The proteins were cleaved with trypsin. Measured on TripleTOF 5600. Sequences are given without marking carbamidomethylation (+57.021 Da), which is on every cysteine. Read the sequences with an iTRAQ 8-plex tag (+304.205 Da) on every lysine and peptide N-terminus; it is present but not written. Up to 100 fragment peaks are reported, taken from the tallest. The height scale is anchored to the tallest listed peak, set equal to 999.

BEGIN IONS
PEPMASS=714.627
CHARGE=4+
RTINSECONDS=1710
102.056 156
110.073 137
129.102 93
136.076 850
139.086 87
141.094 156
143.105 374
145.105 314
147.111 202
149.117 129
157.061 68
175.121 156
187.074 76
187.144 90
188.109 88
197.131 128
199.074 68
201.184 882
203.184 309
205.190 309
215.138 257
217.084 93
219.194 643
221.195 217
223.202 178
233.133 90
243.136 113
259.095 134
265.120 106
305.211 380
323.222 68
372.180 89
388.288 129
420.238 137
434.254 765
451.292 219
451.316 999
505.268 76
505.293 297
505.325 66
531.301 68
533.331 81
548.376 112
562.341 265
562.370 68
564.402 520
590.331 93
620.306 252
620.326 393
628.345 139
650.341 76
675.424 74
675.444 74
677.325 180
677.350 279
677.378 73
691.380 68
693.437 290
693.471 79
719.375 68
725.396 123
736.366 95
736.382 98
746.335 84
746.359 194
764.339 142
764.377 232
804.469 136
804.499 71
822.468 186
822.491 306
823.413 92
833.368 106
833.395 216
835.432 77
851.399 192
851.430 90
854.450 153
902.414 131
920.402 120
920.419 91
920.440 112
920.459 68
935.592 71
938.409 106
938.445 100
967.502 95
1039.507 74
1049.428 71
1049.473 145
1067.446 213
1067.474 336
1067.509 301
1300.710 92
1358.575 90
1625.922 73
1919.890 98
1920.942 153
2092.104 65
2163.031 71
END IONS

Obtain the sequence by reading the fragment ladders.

Given a precursor m/z of 714.627 and a charge of 4+, the neutral mass equals 2854.479 Da.

With water plus a proton (19.018) as the starting point, the y ladder from the C-terminus reads:
y1 451.316: +432.298 = K(+304.21)
y2 564.402: +113.086 = L/I
y3 693.437: +129.035 = E
y4 822.491: +129.054 = E
From the last y ion to the whole peptide (MH+): 2033.00 = an unread stretch

Beginning at a proton (1.007), read the b ions from the N-terminus:
b1 434.254: +433.247 = E with the terminal +304.21
b2 505.293: +71.039 = A
b3 620.326: +115.033 = D
b4 677.350: +57.024 = G
b5 764.377: +87.027 = S
b6 851.399: +87.022 = S
b7 938.445: +87.046 = S
b8 1067.474: +129.029 = E
b? 1920.942: +853.468 = an unread stretch

Between the cleavages of b 1920.942 and y 822.491, by the precursor mass: 113.06 = L/I

Putting the steps together: EADGSSSE(853.468 Da)LEELK. This is not a full sequence. L = Leu or Ile.

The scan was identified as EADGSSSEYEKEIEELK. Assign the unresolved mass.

Gap 853.468 -> YEK[iTRAQ8plex]E (853.449)
Its calculated mass is 2854.485 Da, and the precursor gives 2854.479.

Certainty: 99%
Annotation: 451.316 y1, 136.076 imm Y, 434.254 b1, 564.402 y2, 620.326 b3, 305.211 whole tag, 1067.474 b8, 822.491 y4, 505.293 b2, 693.437 y3, 677.350 b4, 764.377 b5, 833.395 b6-H2O, 746.359 b5-H2O, 851.399 b6, 102.056 imm E, 854.450 EYEK internal, 1920.942 b12, 1049.473 b8-H2O, 804.469 y4-H2O, 938.445 b7, 736.382 a5, 823.413 a6, 920.419 b7-H2O, 675.444 y3-H2O, 2163.031 b14, 2092.104 y12